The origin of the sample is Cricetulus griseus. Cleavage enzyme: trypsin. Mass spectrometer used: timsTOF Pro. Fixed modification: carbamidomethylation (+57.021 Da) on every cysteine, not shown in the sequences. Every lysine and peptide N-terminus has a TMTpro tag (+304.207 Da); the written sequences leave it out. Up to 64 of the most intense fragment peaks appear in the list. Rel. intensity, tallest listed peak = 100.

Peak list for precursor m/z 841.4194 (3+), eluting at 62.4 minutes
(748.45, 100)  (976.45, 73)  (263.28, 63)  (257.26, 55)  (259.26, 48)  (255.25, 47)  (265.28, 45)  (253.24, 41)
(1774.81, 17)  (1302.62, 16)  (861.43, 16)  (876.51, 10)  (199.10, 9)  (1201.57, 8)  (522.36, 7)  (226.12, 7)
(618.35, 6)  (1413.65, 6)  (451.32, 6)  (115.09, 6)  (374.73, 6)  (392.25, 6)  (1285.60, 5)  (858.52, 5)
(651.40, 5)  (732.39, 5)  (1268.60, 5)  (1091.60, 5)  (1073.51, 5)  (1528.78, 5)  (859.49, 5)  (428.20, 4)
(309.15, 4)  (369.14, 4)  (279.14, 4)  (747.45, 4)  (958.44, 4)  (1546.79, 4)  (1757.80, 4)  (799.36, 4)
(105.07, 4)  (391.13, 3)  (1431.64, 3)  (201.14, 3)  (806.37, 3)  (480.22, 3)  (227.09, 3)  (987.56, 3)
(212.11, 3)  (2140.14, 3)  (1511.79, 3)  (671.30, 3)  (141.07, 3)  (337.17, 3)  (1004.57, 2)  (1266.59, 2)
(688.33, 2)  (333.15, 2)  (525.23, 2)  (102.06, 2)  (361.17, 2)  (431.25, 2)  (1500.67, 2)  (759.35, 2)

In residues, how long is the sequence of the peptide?
Its length is 17 residues.

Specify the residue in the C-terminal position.
K, that is, lysine.

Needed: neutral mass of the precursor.
Multiplying (m/z − 1.00728) by 3 gives a neutral mass of 2521.236 Da.

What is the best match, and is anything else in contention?
SPENEDPQTESQQPEAK - 99%

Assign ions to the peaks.
ion	m/z
y1	451.32
y2	522.36
y3	651.40
y4	748.45
y4++	374.73
y5	876.51
y6	1004.57
y7	1091.60
y11	1546.79
b1	392.25
b3	618.35
b4	732.39
b5	861.43
b6	976.45
b7	1073.51
b8	1201.57
b9	1302.62
b13	1774.81
y5-NH3	859.49
y11-H2O	1528.78
b6-H2O	958.44
b9-NH3	1285.60
b10-H2O	1413.65
b11-H2O	1500.67
PQ internal	226.12
PQTESQ internal	671.30